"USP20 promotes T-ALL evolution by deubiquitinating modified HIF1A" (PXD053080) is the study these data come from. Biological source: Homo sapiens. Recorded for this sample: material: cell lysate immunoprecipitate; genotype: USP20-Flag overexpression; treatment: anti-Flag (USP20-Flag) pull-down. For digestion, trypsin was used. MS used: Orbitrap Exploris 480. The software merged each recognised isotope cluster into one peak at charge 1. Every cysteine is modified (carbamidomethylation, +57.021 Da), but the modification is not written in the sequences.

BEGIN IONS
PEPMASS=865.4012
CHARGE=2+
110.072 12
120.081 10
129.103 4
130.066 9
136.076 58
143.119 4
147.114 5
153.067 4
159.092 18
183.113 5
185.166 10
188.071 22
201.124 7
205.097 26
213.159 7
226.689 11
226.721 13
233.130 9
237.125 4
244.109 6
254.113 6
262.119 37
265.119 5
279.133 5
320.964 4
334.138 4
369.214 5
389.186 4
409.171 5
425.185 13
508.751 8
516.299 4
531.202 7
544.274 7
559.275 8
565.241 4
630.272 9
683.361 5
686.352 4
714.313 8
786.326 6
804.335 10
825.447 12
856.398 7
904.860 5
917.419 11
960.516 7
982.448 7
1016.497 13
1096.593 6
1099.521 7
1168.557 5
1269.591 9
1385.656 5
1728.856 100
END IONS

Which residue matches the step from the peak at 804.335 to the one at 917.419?
Gap of 113.084 observed, consistent with residue mass 113.084 for leucine or isoleucine (L/I).

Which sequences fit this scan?
LVSSPCCIVTSTYGW
Posterior probability: 0.99

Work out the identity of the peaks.
136.076 is imm Y; 262.119 is y2; 205.097 is y1; 159.092 is imm W; 1016.497 is b9; 425.185 is y3; 917.419 is b8; 804.335 is b7; 185.166 is a2; 630.272 is internal-PCCIV; 714.313 is y6; 531.202 is internal-PCCI; 213.159 is b2; 856.398 is precursor-H2O^2; 1099.521 is b10-H2O; 786.326 is b7-H2O; 244.109 is y2-H2O; 369.214 is b4-H2O; 409.171 is internal-STYG

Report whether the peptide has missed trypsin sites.
No site was missed.

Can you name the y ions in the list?
y1, y2, y3 and y6.

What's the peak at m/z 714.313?
m/z 714.313 = y6; the last 6 residues (TSTYGW), charge 1+.